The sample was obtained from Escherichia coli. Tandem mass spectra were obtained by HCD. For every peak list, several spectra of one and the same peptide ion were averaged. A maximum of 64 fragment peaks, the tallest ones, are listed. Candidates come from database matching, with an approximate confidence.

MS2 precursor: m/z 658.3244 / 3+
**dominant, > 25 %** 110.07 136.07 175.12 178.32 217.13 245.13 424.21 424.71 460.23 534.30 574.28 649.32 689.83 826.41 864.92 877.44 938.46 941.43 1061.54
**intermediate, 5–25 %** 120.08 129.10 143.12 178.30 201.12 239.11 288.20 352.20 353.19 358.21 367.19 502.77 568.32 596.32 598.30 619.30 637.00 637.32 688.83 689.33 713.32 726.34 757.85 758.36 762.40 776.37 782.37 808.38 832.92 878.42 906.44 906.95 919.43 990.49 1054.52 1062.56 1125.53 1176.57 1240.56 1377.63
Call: PFITHHN(deam)ALDLDM(ox)YLR (0.99)
Chemical formula: C89H133N23O26S
Bonds covered: 14 of 15
Stretches of unproven order: M13-Y14
Marked peaks:
* 217.13 = a2
* 136.07 = imm Y
* 245.13 = b2
* 649.32 = y5-CH4SO
* 110.07 = imm H
* 877.44 = y7-CH4SO
* 424.71 = b7++
* 941.43 = y7
* 826.41 = y6
* 574.28 = b10++
* 864.92 = y14++
* 175.12 = y1
* 460.23 = b8++
* 534.30 = y4-CH4SO
* 938.46 = y15++
* 689.83 = y11++ isotope
* 906.44 = y15-CH4SO++
* 1377.63 = y11
* 713.32 = y5
* 598.30 = y4
* 757.85 = y12++
* 1240.56 = y10
* 906.95 = y15-CH4SO++ isotope
* 637.32 = precursor-CH4SO+++ isotope
* 832.92 = y14-CH4SO++
* 120.08 = imm F
* 689.33 = y11++
* 1176.57 = y10-CH4SO
* 1125.53 = y9
* 1054.52 = y8
* 808.38 = y13++
* 637.00 = precursor-CH4SO+++
* 596.32 = b5
* 776.37 = y13-CH4SO++
* 758.36 = y12++ isotope
* 288.20 = y2
* 358.21 = b3
* 367.19 = b6++
* 352.20 = internal ITH
* 239.11 = internal TH
* 568.32 = a5
* 919.43 = b8